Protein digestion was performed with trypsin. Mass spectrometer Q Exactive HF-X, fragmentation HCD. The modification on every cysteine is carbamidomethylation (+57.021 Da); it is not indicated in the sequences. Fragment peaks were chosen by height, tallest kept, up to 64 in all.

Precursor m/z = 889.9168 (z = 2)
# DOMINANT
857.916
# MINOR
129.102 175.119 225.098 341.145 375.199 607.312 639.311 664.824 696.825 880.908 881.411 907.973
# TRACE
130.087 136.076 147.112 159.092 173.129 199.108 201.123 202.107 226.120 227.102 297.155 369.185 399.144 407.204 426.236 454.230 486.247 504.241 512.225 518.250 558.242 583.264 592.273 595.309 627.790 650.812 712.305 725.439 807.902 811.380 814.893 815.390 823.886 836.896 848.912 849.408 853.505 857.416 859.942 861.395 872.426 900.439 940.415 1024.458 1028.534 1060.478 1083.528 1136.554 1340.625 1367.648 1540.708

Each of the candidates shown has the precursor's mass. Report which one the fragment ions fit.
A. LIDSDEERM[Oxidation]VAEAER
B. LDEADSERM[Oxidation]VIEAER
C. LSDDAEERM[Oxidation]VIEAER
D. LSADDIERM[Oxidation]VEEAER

LSADDIERM[Oxidation]VEEAER, labeled D.

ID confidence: 99%
Annotated peaks:
175.12 y1
375.20 y3
504.24 y4
518.25 y8++
639.31 y10++
696.83 y11++
201.12 b2
900.44 b8
815.39 y7-CH4SO
486.25 y8-CH4SO++
607.31 y10-CH4SO++
664.82 y11-CH4SO++
1340.63 b12-CH4SO
1540.71 b14-CH4SO
173.13 a2
857.92 precursor-CH4SO++
880.91 precursor-H2O++
881.41 precursor-H2O++ isotope